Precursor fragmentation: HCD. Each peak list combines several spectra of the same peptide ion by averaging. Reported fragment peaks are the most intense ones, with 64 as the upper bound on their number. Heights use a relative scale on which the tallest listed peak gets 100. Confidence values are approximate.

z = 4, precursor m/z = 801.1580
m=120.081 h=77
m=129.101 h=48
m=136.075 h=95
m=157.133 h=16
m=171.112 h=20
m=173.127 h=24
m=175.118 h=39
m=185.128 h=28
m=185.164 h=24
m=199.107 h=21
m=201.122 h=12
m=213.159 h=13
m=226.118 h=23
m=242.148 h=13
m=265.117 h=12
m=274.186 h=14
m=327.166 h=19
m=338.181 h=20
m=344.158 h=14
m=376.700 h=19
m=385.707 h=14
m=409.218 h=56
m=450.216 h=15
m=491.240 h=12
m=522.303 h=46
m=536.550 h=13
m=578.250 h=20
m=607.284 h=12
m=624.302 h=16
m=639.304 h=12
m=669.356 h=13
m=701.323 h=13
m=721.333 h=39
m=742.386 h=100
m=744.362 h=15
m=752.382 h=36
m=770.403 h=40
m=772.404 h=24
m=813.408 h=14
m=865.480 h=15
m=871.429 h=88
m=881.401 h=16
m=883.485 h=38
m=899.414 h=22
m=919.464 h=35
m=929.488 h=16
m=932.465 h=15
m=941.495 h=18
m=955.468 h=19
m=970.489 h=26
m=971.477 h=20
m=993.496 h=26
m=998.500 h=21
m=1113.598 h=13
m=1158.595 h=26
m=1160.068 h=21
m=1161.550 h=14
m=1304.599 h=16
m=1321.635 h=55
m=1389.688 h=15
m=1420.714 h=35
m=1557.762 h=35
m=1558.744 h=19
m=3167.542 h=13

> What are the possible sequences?
IKDSPQTIPTYTDALHVYSTVEGYIAYR [99%]

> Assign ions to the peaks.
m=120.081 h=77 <unassigned>
m=129.101 h=48 <unassigned>
m=136.075 h=95 <imm(Y)>
m=157.133 h=16 <int. AL-CO>
m=171.112 h=20 <int. PT-CO>
m=173.127 h=24 <int. TV-CO>
m=175.118 h=39 <y1>
m=185.128 h=28 <int. AL>
m=185.164 h=24 <unassigned>
m=199.107 h=21 <int. PT>
m=201.122 h=12 <int. TV>
m=213.159 h=13 <unassigned>
m=226.118 h=23 <int. PQ>
m=242.148 h=13 <unassigned>
m=265.117 h=12 <int. TY>
m=274.186 h=14 <unassigned>
m=327.166 h=19 <int. PQT>
m=338.181 h=20 <y2>
m=344.158 h=14 <unassigned>
m=376.700 h=19 <b7-H2O^2>
m=385.707 h=14 <b7^2>
m=409.218 h=56 <y3>
m=450.216 h=15 <unassigned>
m=491.240 h=12 <unassigned>
m=522.303 h=46 <y4>
m=536.550 h=13 <unassigned>
m=578.250 h=20 <int. PTYTD>
m=607.284 h=12 <unassigned>
m=624.302 h=16 <unassigned>
m=639.304 h=12 <unassigned>
m=669.356 h=13 <b6>
m=701.323 h=13 <unassigned>
m=721.333 h=39 <unassigned>
m=742.386 h=100 <y6>
m=744.362 h=15 <unassigned>
m=752.382 h=36 <b7-H2O>
m=770.403 h=40 <b7>
m=772.404 h=24 <unassigned>
m=813.408 h=14 <unassigned>
m=865.480 h=15 <b8-H2O>
m=871.429 h=88 <y7>
m=881.401 h=16 <unassigned>
m=883.485 h=38 <b8>
m=899.414 h=22 <unassigned>
m=919.464 h=35 <unassigned>
m=929.488 h=16 <unassigned>
m=932.465 h=15 <b17-NH3^2>
m=941.495 h=18 <unassigned>
m=955.468 h=19 <b26^3>
m=970.489 h=26 <y8>
m=971.477 h=20 <y8 M+1>
m=993.496 h=26 <unassigned>
m=998.500 h=21 <unassigned>
m=1113.598 h=13 <unassigned>
m=1158.595 h=26 <y10>
m=1160.068 h=21 <y20^2>
m=1161.550 h=14 <unassigned>
m=1304.599 h=16 <y11-NH3>
m=1321.635 h=55 <y11>
m=1389.688 h=15 <unassigned>
m=1420.714 h=35 <y12>
m=1557.762 h=35 <y13>
m=1558.744 h=19 <y13 M+1>
m=3167.542 h=13 <unassigned>

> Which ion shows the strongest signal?
Ion: y6. m/z: 742.386. Corresponds to the last 6 residues (GYIAYR), charge 1+.